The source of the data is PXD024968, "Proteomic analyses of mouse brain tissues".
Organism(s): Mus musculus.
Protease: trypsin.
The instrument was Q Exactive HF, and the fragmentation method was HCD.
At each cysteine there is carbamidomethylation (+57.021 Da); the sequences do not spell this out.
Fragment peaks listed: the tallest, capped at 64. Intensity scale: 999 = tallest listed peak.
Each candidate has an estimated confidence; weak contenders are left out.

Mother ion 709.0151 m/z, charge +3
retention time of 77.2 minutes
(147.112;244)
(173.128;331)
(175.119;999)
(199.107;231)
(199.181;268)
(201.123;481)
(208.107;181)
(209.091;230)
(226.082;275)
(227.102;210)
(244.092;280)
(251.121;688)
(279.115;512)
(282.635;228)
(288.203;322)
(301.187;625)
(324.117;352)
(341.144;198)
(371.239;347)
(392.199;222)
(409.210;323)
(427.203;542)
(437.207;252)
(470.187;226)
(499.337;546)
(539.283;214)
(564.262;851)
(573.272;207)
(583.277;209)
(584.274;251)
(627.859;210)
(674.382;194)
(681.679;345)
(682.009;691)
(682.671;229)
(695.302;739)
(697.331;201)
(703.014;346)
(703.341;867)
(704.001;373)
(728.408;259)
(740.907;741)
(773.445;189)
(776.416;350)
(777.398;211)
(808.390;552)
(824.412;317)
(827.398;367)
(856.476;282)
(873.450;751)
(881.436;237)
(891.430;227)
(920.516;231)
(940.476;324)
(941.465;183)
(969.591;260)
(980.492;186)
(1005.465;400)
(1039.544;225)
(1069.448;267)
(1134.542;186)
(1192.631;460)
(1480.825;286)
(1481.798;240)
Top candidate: QPDLFKDIVNM(ox)LMHHDR
Match confidence: 90%
Other candidates: none close
PTMs: oxidation on M11 | Elemental formula: C92H145N27O27S2 | Theoretical neutral mass: 2124.0245 Da | Matched intensity: 34% | Precursor neutral mass: 2124.023 Da | Order taken from the database: Q1-D3, L4-M11, H15-D16
Labelled peaks:
(147.112;244) (?)
(173.128;331) (?)
(175.119;999) (y1)
(199.107;231) (?)
(199.181;268) (?)
(201.123;481) (?)
(208.107;181) (b2-H2O)
(209.091;230) (b2-NH3)
(226.082;275) (?)
(227.102;210) (?)
(244.092;280) (?)
(251.121;688) (?)
(279.115;512) (?)
(282.635;228) (y4 2+)
(288.203;322) (?)
(301.187;625) (?)
(324.117;352) (b3-NH3)
(341.144;198) (b3)
(371.239;347) (?)
(392.199;222) (?)
(409.210;323) (?)
(427.203;542) (y3)
(437.207;252) (?)
(470.187;226) (?)
(499.337;546) (?)
(539.283;214) (?)
(564.262;851) (y4)
(573.272;207) (?)
(583.277;209) (?)
(584.274;251) (b5-NH3)
(627.859;210) (?)
(674.382;194) (?)
(681.679;345) (?)
(682.009;691) (?)
(682.671;229) (?)
(695.302;739) (y5)
(697.331;201) (?)
(703.014;346) (precursor-H2O 3+)
(703.341;867) (precursor-NH3 3+)
(704.001;373) (?)
(728.408;259) (?)
(740.907;741) (?)
(773.445;189) (?)
(776.416;350) (?)
(777.398;211) (?)
(808.390;552) (y6)
(824.412;317) (?)
(827.398;367) (b7-NH3)
(856.476;282) (?)
(873.450;751) (?)
(881.436;237) (?)
(891.430;227) (?)
(920.516;231) (?)
(940.476;324) (b8-NH3)
(941.465;183) (?)
(969.591;260) (?)
(980.492;186) (?)
(1005.465;400) (y8-CH4SO)
(1039.544;225) (b9-NH3)
(1069.448;267) (?)
(1134.542;186) (?)
(1192.631;460) (?)
(1480.825;286) (?)
(1481.798;240) (?)